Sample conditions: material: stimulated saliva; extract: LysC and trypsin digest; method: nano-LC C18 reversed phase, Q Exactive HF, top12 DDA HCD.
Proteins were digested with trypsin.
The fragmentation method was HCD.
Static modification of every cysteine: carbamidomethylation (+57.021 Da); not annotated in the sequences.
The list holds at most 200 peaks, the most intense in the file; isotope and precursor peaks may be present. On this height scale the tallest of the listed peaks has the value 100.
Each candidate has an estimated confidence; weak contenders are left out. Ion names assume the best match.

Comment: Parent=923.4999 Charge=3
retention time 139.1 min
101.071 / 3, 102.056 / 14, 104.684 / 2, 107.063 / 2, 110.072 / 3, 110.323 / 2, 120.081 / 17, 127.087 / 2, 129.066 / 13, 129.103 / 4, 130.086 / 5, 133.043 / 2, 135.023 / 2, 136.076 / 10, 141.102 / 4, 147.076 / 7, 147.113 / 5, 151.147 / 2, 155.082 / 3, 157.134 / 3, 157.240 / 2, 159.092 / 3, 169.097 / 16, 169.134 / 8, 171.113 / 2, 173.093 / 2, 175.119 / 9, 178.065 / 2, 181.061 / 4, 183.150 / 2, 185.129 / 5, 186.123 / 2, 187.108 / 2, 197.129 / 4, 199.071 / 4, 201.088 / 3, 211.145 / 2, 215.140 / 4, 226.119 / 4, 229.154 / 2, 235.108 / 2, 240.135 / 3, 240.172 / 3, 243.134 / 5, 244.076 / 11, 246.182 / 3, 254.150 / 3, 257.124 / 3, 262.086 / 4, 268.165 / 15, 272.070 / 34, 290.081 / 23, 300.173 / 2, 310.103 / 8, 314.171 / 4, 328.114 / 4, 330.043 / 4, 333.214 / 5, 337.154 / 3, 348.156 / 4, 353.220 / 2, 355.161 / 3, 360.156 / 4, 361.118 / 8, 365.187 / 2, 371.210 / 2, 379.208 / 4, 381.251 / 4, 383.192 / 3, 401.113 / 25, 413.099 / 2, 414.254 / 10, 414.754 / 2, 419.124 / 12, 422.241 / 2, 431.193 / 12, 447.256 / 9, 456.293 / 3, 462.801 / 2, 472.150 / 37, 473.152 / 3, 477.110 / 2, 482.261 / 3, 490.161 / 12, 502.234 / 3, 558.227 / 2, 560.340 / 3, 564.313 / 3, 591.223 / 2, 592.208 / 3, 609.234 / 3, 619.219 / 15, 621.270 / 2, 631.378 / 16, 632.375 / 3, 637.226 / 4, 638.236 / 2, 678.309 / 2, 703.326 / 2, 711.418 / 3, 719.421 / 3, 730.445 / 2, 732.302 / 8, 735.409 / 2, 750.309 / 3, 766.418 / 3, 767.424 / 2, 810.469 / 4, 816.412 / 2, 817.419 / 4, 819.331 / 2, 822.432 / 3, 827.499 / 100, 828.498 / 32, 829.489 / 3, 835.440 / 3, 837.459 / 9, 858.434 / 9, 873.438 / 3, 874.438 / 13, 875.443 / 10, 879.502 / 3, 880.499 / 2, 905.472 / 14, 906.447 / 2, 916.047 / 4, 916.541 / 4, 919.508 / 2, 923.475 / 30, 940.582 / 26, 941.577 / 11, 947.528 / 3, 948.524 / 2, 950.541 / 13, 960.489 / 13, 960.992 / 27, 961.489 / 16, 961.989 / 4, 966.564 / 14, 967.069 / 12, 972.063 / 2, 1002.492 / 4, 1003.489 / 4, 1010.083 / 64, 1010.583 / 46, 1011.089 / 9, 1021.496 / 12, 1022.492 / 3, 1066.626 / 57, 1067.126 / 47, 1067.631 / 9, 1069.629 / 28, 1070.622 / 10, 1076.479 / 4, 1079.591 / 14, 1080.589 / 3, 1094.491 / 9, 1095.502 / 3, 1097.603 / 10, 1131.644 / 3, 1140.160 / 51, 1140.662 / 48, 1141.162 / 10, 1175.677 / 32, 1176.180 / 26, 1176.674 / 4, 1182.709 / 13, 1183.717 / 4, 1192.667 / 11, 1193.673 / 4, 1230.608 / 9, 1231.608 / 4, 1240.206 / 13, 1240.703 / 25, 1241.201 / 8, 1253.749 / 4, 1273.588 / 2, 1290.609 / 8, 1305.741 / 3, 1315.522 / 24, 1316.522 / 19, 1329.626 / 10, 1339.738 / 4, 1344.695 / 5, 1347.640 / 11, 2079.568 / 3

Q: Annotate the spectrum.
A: y8 = 827.499 | y20^2 = 1010.083 | y21^2 = 1066.626 | y22^2 = 1140.160 | y22^2 13C = 1140.662 | y21^2 13C = 1067.126 | y20^2 13C = 1010.583 | b4-18 = 472.150 | b2-18 = 272.070 | y23^2 = 1175.677 | y8 13C = 828.498 | y10 = 1069.629 | y23^2 13C = 1176.180 | y9 = 940.582 | y24^2 13C = 1240.703 | b3-18 = 401.113 | b2 = 290.081 | imm F = 120.081 | internal-PA = 169.097 | y6 = 631.378 | b5-18 = 619.219 | internal-PVA = 268.165 | y19^2 = 966.564 | a1 = 102.056 | y24^2 = 1240.206 | y11 = 1182.709 | b4 = 490.161 | y19^2 13C = 967.069 | b3 = 419.124 | b12 = 1347.640 | y8^2 = 414.254 | b12-18 = 1329.626 | y22^2 13C2 = 1141.162 | y4 = 447.256 | b9 = 1094.491 | y20^2 13C2 = 1011.089 | y21^2 13C2 = 1067.631 | internal-PV-28 = 169.134 | b11 = 1290.609 | internal-CEA = 361.118 | b6-18 = 732.302 | y24^2 13C2 = 1241.201 | internal-AL = 185.129 | y1 = 147.113 | internal-LQ(+0.98) = 243.134 | y3 = 333.214 | y1-17 = 130.086 | internal-LQ(+0.98)-28 = 215.140 | b9-18 = 1076.479 | internal-PA-28 = 141.102 | y23^2 13C2 = 1176.674 | b5 = 637.226 | y8-17 = 810.469 | y12 = 1253.749 | internal-PV = 197.129 | y11 13C = 1183.717 | y1-18 = 129.103 | internal-ALQ(+0.98) = 314.171 | internal-LPVA = 381.251 | internal-GPA = 226.119 | internal-EAF = 348.156 | a2 = 262.086 | y18^2 = 916.047 | a5 = 609.234 | b4-18 13C = 473.152 | internal-AL-28 = 157.134 | b9 13C = 1095.502 | internal-PAA = 240.135 | y2 = 246.182 | y14^2 = 711.418 | y5 = 560.340 | b6 = 750.309 | internal-EA = 201.088 | internal-PVG = 254.150 | internal-PAALQ(+0.98) = 482.261 | internal-GP = 155.082 | y22-17^2 = 1131.644 | internal-LP-28 = 183.150 | b11-17 = 1273.588 | y7 = 730.445 | imm C(cam) = 133.043 | internal-SV = 187.108 | internal-PVGPA = 422.241 | internal-VA = 171.113 | b7-18 = 819.331 | internal-PAAL = 353.220 | y2-17 = 229.154 | internal-EA-28 = 173.093 | y8^2 13C = 414.754 | internal-GP-28 = 127.087 | internal-LP = 211.145

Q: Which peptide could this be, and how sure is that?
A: ECEAFLSTRPVGPAALQ(+0.98)LPVALNSVK
Confidence in the match: near certain
Alternatives: n/a